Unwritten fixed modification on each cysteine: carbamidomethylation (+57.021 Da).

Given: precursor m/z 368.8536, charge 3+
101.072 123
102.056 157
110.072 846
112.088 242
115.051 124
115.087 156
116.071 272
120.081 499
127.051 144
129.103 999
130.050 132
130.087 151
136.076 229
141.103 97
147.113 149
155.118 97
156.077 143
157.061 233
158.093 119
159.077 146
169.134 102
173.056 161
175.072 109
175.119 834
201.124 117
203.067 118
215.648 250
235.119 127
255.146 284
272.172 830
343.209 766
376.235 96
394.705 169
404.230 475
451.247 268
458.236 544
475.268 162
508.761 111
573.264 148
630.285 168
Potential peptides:
  KAGFAGDDAPR: 0.99
Precursor error: +2.7 ppm | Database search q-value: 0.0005 | Neutral mass: 1103.539 Da | Cleavage: one end was not made by the enzyme
Matched peaks:
R-17 immonium: 112.088
F immonium: 120.081
y1-17: 158.093
int GD: 173.056
y1: 175.119
y2-17: 255.146
y2: 272.172
y3: 343.209
a4: 376.235
b4: 404.230
y4: 458.236
b5: 475.268
y5: 573.264
y6: 630.285

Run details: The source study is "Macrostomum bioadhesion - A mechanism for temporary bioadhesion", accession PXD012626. The origin of the sample is Macrostomum lignano. Sample details: strain: DV1; material: tail tissue; extract: deglycosylated. Proteins were subjected to digestion with Lys-N. The measurements used Q Exactive as the mass spectrometer and HCD for fragmentation.